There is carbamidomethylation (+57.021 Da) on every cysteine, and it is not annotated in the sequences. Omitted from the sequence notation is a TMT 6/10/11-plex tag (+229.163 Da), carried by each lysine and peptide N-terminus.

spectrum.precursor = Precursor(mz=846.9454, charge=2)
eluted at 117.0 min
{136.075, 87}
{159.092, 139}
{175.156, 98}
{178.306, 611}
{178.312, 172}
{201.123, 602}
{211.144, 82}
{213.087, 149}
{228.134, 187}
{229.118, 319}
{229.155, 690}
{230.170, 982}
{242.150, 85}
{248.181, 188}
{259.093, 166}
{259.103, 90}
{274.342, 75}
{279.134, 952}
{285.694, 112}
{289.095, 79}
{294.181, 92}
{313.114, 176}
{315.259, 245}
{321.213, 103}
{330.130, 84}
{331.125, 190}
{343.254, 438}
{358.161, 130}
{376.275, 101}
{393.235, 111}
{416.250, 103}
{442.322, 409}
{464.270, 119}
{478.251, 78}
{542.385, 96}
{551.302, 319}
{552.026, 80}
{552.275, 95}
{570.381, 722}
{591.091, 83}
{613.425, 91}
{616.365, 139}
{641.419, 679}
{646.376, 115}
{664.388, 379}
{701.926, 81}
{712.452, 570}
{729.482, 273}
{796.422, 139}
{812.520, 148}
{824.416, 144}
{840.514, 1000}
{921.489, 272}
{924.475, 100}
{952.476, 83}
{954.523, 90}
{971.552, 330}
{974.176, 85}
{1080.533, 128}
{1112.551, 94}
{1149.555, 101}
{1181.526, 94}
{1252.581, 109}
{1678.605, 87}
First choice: LVQAAQMLQSDPY (prob. 99%)
Modifications: only the fixed ones | Mass error: +0.4 ppm | Backbone bonds with an ion: 8 of 12 | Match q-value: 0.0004 | Protein match: Vinculin (Vcl, Q64727) | Residues: 88-100 | Measured neutral mass: 1691.876 Da | Order taken from the database: L8-D11, P12-Y13
Assignments: 136.08 [Y immonium]; 230.17 [whole tag]; 279.13 [y2]; 313.11 [internal-QSD-H2O]; 315.26 [a1]; 331.13 [internal-QSD]; 343.25 [b1]; 442.32 [b2]; 542.39 [a3]; 570.38 [b3]; 613.43 [a4]; 641.42 [b4]; 712.45 [b5]; 812.52 [a6]; 840.51 [b6]; 954.52 [b7-NH3]; 971.55 [b7]

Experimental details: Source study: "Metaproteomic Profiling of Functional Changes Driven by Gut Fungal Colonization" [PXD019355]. The sample was taken from Mus musculus. Sample details: material: jejunal tissue. Cleavage enzyme: trypsin. Fragmentation was carried out by HCD, with Orbitrap Fusion Lumos as the instrument.